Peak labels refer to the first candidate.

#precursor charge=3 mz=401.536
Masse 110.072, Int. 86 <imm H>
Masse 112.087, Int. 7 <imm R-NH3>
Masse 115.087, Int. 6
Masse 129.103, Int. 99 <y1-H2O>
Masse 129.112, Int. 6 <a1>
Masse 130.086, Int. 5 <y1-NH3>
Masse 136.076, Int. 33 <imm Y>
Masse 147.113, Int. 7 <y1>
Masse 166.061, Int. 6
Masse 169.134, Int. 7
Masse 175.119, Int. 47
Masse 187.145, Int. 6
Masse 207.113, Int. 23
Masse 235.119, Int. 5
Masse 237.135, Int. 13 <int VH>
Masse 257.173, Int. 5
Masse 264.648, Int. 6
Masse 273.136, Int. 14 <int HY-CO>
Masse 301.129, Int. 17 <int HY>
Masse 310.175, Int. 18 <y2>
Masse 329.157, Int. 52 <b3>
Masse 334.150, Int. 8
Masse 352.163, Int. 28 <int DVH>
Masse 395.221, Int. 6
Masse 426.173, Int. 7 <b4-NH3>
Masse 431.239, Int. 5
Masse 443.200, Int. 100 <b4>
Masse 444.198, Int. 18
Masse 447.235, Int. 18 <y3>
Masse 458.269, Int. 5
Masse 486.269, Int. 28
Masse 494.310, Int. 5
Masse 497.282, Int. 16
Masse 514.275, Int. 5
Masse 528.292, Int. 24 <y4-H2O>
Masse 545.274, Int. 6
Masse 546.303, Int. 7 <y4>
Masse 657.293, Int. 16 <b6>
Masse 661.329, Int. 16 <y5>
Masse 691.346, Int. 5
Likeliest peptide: RGDNVDVHYK
Probability: 99%
Other contenders: nothing close
Chemical formula: C51H79N17O17 | Backbone bonds with an ion: 7 of 9 | Protein's organism: Neurospora crassa | Order taken from the database: R1-D3

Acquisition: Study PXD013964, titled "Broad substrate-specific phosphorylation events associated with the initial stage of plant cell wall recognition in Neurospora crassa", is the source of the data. Taxon: Neurospora crassa. The sample: strain: FGSC 2489; genotype: wild type; medium: Vogel's salts, pre-grown on 2% sucrose; treatment: D-galacturonic acid + L-rhamnose; dose: 1 mM each; time: 2 minute. The digestion used trypsin. The instrument used was Q Exactive.